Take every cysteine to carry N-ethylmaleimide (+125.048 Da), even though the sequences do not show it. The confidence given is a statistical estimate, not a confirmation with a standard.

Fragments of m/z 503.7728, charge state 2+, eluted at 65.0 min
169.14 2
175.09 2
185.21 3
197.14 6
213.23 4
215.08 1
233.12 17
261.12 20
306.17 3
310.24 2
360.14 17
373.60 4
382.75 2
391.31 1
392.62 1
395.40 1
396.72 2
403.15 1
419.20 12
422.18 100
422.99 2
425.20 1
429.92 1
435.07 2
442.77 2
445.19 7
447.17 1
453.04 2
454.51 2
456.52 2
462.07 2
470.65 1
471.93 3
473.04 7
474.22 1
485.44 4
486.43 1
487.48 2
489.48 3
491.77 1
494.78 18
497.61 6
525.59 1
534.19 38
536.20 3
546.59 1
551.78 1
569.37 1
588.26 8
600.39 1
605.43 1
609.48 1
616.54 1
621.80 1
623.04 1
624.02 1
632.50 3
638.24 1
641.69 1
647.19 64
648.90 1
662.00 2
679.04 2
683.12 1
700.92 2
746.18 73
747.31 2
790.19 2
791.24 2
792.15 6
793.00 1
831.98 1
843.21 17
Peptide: YPVIDIMR, 0.99
Modifications: none
Monoisotopic mass: 1005.5317 Da
Precursor mass error: -0.7 ppm
Backbone bonds with an ion: 7 of 7
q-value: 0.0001
Neutral mass: 1005.531 Da
Order taken from the database: none
Peak annotations:
m/z 175.09: y1+
m/z 233.12: a2+
m/z 261.12: b2+
m/z 306.17: y2+
m/z 360.14: b3+
m/z 373.60: y6++
m/z 419.20: y3+
m/z 422.18: y7++
m/z 445.19: a4+
m/z 473.04: b4+
m/z 474.22: b4+ isotope
m/z 494.78: precursor-H2O++
m/z 534.19: y4+
m/z 588.26: b5+
m/z 647.19: y5+
m/z 746.18: y6+
m/z 747.31: y6+ isotope
m/z 843.21: y7+

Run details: The digestion used trypsin. The instrument in this experiment was Orbitrap Fusion Lumos; ions were fragmented by CID. Fragment masses are of low resolution, good to about 0.5 m/z.